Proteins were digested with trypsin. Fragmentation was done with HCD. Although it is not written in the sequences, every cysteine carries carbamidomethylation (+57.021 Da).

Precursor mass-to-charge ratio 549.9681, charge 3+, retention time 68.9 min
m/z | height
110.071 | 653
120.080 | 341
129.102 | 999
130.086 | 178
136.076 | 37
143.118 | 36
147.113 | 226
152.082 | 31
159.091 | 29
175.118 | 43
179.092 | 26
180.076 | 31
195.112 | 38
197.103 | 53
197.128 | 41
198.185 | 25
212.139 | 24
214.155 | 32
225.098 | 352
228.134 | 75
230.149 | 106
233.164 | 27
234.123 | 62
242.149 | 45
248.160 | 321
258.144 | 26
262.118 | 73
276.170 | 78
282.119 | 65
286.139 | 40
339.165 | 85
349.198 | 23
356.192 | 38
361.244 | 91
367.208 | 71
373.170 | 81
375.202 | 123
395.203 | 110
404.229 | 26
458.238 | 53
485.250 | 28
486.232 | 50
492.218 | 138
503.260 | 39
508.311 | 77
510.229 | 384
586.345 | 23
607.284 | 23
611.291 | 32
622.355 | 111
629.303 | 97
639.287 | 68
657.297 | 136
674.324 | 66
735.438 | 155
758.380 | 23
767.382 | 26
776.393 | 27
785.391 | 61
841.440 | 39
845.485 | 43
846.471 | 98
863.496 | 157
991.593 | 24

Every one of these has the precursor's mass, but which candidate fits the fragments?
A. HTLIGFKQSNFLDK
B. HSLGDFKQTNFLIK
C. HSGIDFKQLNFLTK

Best fit: C
b and y ions with a match: 1 for A, 9 for B and 14 for C.

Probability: 99%
Fragment assignments: imm. H (110.07) | imm. F (120.08) | y1-H2O (129.10) | y1-NH3 (130.09) | y1 (147.11) | a2 (197.10) | int(QL-CO) (214.16) | b2 (225.10) | int(LN) (228.13) | y2-H2O (230.15) | int(NF-CO) (234.12) | int(QL) (242.15) | y2 (248.16) | int(SGI) (258.14) | int(NF) (262.12) | int(FK) (276.17) | b3 (282.12) | int(GID) (286.14) | int(QLN) (356.19) | y3 (361.24) | a4 (367.21) | int(SGID) (373.17) | int(LNF) (375.20) | b4 (395.20) | int(FKQ) (404.23) | b5-H2O (492.22) | int(QLNF) (503.26) | y4 (508.31) | b5 (510.23) | y5 (622.36) | a6 (629.30) | b6-H2O (639.29) | b6 (657.30) | y6 (735.44) | b7-H2O (767.38) | b7 (785.39) | y7-H2O (845.49) | y7-NH3 (846.47) | y7 (863.50) | y8 (991.59)